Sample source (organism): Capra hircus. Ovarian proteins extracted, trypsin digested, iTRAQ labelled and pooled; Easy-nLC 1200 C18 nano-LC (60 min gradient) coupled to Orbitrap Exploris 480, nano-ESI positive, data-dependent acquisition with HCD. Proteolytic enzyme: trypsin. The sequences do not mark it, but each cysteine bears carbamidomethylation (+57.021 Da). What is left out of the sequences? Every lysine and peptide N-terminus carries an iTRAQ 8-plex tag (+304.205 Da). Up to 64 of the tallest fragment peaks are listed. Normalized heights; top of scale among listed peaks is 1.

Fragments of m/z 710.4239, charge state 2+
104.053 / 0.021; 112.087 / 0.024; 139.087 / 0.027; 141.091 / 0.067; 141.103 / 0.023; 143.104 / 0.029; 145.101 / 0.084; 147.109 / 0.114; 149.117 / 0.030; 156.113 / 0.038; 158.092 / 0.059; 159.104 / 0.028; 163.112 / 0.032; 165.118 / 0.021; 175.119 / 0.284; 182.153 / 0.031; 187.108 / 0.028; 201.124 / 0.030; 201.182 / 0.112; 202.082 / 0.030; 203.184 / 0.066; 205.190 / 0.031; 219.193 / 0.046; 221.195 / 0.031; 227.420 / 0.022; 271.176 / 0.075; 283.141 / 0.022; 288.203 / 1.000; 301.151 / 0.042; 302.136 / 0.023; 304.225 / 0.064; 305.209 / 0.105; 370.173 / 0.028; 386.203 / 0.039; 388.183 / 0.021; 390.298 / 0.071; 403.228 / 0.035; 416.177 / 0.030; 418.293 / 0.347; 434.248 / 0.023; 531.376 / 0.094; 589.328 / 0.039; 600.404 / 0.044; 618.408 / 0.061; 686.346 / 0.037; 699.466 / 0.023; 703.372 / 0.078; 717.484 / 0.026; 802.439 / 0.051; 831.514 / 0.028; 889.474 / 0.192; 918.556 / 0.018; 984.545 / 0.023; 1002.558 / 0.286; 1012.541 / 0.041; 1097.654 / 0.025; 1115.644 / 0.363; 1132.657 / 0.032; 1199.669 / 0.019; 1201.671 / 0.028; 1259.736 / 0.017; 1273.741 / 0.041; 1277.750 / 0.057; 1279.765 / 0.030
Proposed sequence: IISVNSVDLR (0.99)
PTMs: only the fixed ones
Chemical formula: C55[13C]7H110N17[15N]O19
Calculated monoisotopic mass: 1418.8400 Da
Intensity explained: 65%
What each peak is: 112.087 = R-NH3 immonium; 158.092 = y1-NH3; 175.119 = y1; 187.108 = int. SV; 201.124 = int. IS; 202.082 = int. NS; 271.176 = y2-NH3; 283.141 = int. SVN-H2O; 288.203 = y2; 301.151 = int. SVN; 302.136 = int. SVD; 386.203 = y3-NH3; 388.183 = int. SVNS; 390.298 = a1; 403.228 = y3; 416.177 = int. NSVD; 418.293 = b1; 531.376 = b2; 589.328 = y5; 600.404 = b3-H2O; 618.408 = b3; 686.346 = y6-NH3; 699.466 = b4-H2O; 703.372 = y6; 717.484 = b4; 802.439 = y7; 831.514 = b5; 889.474 = y8; 918.556 = b6; 984.545 = y9-H2O; 1002.558 = y9; 1132.657 = b8